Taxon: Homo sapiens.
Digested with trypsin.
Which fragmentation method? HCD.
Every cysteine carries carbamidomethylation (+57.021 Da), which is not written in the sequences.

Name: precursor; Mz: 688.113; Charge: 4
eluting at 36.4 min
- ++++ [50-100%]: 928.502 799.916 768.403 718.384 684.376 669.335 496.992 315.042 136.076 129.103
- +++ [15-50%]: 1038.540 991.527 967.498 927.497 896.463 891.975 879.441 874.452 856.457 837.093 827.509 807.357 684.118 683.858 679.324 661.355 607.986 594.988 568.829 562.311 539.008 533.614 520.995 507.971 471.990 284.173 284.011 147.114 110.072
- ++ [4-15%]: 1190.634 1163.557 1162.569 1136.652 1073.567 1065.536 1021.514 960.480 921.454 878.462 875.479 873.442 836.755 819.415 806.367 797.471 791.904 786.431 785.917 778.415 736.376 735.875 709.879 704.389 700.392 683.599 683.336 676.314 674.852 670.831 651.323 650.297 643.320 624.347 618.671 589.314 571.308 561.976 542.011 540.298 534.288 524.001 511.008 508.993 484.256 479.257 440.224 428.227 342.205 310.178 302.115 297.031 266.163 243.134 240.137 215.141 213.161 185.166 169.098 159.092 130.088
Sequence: KLETLDLDVRDHYIAAQVEQQHK
Conf.: near certain
Mods: none | Elemental formula: C120H193N35O39 | Calculated monoisotopic mass: 2748.4195 Da | Cleavages seen: 14 of 22 | Residues the ladder does not order: E3-D6, L7-D8, V9-H12
What each peak is: 718.38 (b12++), 129.10 (y1-H2O), 768.40 (y6), 136.08 (immonium Y), 928.50 (b8), 669.34 (y5), 799.92 (b13++), 607.99 (y15+++), 1038.54 (y9), 927.50 (b16++), 896.46 (y7), 967.50 (y8), 594.99 (b15+++), 879.44 (y7-NH3), 856.46 (b14++), 110.07 (immonium H), 533.61 (b13+++), 683.86 (parent-NH3++++), 991.53 (b17++), 891.98 (b15++), 837.09 (y21+++ M+1), 874.45 (y22+++), 661.36 (b17+++), 147.11 (y1), 284.17 (y2), 960.48 (y16-NH3++), 700.39 (b6), 618.67 (b16+++), 540.30 (y4), 440.22 (y7-NH3++), 571.31 (b14+++), 484.26 (y8++), 1021.51 (y9-NH3), 836.76 (y21+++), 342.21 (internal LDL), 651.32 (y5-H2O), 479.26 (b12+++), 243.13 (internal LE), 266.16 (y2-H2O), 130.09 (y1-NH3), 215.14 (internal TL)